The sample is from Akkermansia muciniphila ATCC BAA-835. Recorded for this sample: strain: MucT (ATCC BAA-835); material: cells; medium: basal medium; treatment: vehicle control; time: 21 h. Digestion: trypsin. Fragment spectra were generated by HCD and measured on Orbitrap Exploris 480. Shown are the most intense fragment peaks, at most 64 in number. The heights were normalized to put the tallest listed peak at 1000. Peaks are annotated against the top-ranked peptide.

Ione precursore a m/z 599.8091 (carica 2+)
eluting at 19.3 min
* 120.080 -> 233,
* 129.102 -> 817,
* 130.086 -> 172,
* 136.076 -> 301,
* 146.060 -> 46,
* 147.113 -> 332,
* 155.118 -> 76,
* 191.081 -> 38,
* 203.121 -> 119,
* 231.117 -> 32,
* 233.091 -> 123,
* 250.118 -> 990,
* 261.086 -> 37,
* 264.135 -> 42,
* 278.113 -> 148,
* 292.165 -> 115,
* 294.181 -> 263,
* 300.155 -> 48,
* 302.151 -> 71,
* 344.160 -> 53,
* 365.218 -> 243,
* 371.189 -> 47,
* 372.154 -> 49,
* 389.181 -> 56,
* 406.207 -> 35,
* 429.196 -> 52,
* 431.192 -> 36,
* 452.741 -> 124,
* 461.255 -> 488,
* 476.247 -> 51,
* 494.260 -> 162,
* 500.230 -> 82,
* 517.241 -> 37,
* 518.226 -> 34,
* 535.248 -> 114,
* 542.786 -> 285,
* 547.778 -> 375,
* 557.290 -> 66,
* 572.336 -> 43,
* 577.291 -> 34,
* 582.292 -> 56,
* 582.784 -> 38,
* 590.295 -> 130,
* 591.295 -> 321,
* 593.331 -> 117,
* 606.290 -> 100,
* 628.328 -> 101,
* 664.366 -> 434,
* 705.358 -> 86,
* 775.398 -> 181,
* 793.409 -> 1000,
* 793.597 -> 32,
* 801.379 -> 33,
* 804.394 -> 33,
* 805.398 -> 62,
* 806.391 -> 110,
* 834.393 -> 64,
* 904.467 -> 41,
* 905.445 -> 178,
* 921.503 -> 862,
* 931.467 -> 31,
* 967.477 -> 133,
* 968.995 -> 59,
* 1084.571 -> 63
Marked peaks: 793.409 is y7 | 250.118 is a2 | 921.503 is y8 | 129.102 is y1-H2O | 461.255 is y8(2+) | 664.366 is y6 | 147.113 is y1 | 591.295 is parent-NH3(2+) | 136.076 is immonium Y | 542.786 is y9(2+) | 294.181 is y2 | 365.218 is y3 | 120.080 is immonium F | 775.398 is y7-H2O | 905.445 is b8 | 130.086 is y1-NH3 | 494.260 is y4 | 278.113 is b2 | 452.741 is y8-NH3(2+) | 593.331 is y5 | 292.165 is internal-YK | 535.248 is b4 | 606.290 is b5 | 705.358 is b6 | 834.393 is b7 | 1084.571 is y9 | 389.181 is b3-NH3 | 429.196 is internal-EAVE | 476.247 is y4-H2O | 300.155 is internal-EAV | 904.467 is y8-NH3 | 517.241 is b4-H2O | 261.086 is b2-NH3 | 406.207 is b3 | 518.226 is b4-NH3
Peptide call: NYKEAVEAFK 0.99
Modifications: none | Molecular formula: C55H83N13O17 | Error: +0.5 ppm | Intensity explained: 80% | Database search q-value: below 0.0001 | Protein: Tetratricopeptide TPR_2 repeat protein (Amuc_0544, B2UP12) | Residues: 91-100 | Species: Akkermansia muciniphila